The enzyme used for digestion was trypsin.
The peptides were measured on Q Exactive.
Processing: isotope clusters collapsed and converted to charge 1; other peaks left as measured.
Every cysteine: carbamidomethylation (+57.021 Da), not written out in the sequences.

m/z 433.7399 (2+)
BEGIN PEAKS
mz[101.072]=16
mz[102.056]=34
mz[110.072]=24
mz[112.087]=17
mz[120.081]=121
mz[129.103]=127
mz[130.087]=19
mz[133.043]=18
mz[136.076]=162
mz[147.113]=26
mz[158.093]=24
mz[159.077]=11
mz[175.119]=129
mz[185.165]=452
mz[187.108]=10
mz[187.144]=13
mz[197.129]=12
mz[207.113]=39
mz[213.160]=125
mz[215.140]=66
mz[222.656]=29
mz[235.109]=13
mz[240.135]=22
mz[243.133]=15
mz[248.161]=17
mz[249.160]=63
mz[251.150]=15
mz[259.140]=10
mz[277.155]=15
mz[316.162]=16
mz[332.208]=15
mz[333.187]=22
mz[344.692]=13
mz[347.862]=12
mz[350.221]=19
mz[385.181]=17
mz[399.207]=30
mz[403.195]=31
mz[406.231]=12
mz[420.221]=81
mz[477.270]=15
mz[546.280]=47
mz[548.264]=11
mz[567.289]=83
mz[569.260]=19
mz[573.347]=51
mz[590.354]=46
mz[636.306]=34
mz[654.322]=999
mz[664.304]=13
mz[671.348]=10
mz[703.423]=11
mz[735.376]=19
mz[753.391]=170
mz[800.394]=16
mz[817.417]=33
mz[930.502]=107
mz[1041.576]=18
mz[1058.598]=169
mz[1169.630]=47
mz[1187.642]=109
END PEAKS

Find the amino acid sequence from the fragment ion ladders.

At charge 2+, a precursor m/z of 433.7399 gives a neutral mass of 865.465 Da.

y fragments, read from the C-terminus, starting with one water and one proton (19.018):
y1 175.119: +156.101 = R
y3 333.187: +158.068 = a gap consistent with A + S, or G + T
y4 420.221: +87.034 = S
y5 567.289: +147.068 = F
y6 654.322: +87.033 = S
y7 753.391: +99.069 = V
Last y -> MH+ (whole peptide): 113.08 = L/I

The steps fix LVSFS[gap 158.068]R, where a mass stands for residues that they leave open. L stands for leucine or isoleucine, which have the same mass.

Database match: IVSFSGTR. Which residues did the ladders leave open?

158.068 = GT (calculated 158.069)
Peptide mass: 865.466 Da (calculated).

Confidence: 0.99
Peaks accounted for:
y6	654.322
a2	185.165
y7	753.391
y1	175.119
b2	213.160
immonium F	120.081
y5	567.289
y4	420.221
SF-CO internal	207.113
y6-H2O	636.306
y4-NH3	403.195
y1-NH3	158.093
y3	333.187
y7-H2O	735.376
immonium R-NH3	112.087
y3-NH3	316.162
SF internal	235.109
GT internal	159.077
y2-NH3	259.140
VS internal	187.108